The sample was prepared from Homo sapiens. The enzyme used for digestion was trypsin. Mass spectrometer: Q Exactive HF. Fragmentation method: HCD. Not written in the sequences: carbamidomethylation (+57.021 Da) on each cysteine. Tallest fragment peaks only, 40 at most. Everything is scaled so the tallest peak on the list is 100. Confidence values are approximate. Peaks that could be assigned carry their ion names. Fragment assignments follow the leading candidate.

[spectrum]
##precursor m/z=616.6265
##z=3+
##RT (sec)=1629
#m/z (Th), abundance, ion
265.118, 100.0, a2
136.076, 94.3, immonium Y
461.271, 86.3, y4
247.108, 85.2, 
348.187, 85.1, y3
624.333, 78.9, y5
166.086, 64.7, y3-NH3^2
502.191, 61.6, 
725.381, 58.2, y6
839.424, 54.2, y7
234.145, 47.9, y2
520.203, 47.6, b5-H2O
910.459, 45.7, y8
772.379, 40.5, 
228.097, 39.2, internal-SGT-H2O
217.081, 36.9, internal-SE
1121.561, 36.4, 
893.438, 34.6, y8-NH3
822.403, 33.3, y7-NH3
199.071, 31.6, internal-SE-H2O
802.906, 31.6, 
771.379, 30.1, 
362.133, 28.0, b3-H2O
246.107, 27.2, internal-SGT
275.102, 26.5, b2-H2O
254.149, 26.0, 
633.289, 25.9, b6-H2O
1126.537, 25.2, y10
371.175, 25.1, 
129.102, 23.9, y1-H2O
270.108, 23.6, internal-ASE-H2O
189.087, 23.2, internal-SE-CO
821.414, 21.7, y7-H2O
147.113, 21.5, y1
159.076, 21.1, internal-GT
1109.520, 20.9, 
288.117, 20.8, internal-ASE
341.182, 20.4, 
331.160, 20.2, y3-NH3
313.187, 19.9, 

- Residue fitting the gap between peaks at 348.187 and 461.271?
  With a residue mass of 113.084, leucine or isoleucine (L/I) matches the gap of 113.084.

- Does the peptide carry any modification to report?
  No, there is none to report.

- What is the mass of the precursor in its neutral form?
  Take the m/z, subtract 1.00728, multiply what remains by 3, and you get 1846.858 Da.

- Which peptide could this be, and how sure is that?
    EYSGTIASEANTYLNSK [0.99]

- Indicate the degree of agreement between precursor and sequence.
  Calculated m/z: 616.6268; error: -0.4 ppm.

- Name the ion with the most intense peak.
  The ion observed at m/z 265.118 is a2. It represents the first 2 residues (EY), charge 1+, minus CO.